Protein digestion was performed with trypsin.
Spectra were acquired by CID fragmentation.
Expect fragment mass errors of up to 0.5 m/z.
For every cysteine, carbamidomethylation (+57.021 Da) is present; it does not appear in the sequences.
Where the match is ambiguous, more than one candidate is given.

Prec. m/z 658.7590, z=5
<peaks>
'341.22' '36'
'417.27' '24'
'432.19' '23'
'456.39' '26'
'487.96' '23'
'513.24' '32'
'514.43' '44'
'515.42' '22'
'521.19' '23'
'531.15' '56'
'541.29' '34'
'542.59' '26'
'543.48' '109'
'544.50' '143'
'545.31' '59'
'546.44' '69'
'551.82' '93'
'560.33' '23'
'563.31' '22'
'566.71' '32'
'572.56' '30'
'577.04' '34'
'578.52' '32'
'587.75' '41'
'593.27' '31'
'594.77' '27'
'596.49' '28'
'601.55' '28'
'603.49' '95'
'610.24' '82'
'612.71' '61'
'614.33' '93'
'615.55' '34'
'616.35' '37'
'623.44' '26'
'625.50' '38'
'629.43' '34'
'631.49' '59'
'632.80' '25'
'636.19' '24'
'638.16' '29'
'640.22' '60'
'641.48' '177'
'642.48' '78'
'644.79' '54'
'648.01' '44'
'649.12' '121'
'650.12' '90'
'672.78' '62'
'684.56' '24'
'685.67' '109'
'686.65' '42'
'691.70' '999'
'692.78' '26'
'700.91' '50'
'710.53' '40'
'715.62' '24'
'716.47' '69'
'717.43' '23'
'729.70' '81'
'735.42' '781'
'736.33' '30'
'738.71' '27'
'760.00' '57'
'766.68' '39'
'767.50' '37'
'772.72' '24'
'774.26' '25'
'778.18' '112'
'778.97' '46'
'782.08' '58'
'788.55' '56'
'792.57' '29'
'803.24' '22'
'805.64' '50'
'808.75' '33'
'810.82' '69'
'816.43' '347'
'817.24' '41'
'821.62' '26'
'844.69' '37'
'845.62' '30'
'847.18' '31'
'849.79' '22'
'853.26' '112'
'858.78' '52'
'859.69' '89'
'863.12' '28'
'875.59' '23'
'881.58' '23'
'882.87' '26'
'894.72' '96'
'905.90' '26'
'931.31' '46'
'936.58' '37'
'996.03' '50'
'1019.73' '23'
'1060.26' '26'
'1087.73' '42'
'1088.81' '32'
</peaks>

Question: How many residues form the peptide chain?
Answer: The peptide has 30 residues.

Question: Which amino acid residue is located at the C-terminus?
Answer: Lysine (K)

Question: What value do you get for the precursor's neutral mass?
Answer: The value is 3288.759 Da, the product of (m/z − 1.00728) and 5.

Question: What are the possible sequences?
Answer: KVIDFLQNEMGATNIRFPETSGIGIKPVSK
Estimated probability: 90%
Alternative assignments: none

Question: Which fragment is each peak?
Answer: y20+++ (691.70), y21+++ or b19+++ (735.42), y23+++ (816.43), b9++ (544.50), y18+++ (649.12), y22+++ (778.18), b5+ (603.49), b10++ (610.24), b6+ (716.47), b3+ (341.22), b6+ 13C (717.43)

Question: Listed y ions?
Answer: y18, y20, y22 and y23.

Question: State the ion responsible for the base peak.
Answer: What appears at m/z 691.70 is y20+++, namely the last 20 residues (GATNIRFPETSGIGIKPVSK), charge 3+.

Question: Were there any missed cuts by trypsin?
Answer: Missed cleavages: 2; C-terminal to K1 and R16.